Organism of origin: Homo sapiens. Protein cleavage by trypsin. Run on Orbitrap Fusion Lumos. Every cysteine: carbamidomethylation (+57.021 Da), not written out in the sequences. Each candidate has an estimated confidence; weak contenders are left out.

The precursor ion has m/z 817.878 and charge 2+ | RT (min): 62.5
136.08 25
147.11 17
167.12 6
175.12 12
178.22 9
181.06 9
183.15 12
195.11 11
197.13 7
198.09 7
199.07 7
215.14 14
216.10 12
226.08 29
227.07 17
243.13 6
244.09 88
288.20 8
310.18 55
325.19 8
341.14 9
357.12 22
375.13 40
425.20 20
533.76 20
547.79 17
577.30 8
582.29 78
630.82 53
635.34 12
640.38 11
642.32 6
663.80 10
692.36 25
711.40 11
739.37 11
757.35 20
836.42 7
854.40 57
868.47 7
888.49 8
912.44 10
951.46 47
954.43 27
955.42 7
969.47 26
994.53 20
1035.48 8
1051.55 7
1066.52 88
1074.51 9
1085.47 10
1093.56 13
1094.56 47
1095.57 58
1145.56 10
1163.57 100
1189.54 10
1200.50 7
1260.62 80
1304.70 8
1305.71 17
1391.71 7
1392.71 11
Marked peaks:
m/z 147.11: y(1)
m/z 310.18: y(2)
m/z 425.20: y(3)
m/z 635.34: y(5)
m/z 692.36: y(6)
m/z 912.44: y(8)
m/z 969.47: y(9)
m/z 1066.52: y(10)
m/z 533.76: y(10)^2
m/z 1163.57: y(11)
m/z 582.29: y(11)^2
m/z 1260.62: y(12)
m/z 630.82: y(12)^2
m/z 244.09: b(2)
m/z 375.13: b(3)
m/z 951.46: y(9)-H2O
m/z 1145.56: y(11)-H2O
m/z 226.08: b(2)-H2O
m/z 227.07: b(2)-NH3
m/z 357.12: b(3)-H2O
m/z 216.10: a(2)
m/z 167.12: internal-PP-CO
m/z 195.11: internal-PP
m/z 136.08: immonium Y
Proposed peptide: QDMPPPGGYGPIDYK
Match confidence: high, 99%
Monoisotopic mass: 1633.7446 Da
Share of listed intensity explained: 62%
Bonds covered: 11 of 14
From protein: NADH dehydrogenase [ubiquinone] 1 alpha subcomplex subunit 13 (NDUFA13, Q9P0J0)
Protein positions: 8-22
Protein's organism: Homo sapiens
Observed mass: 1633.741 Da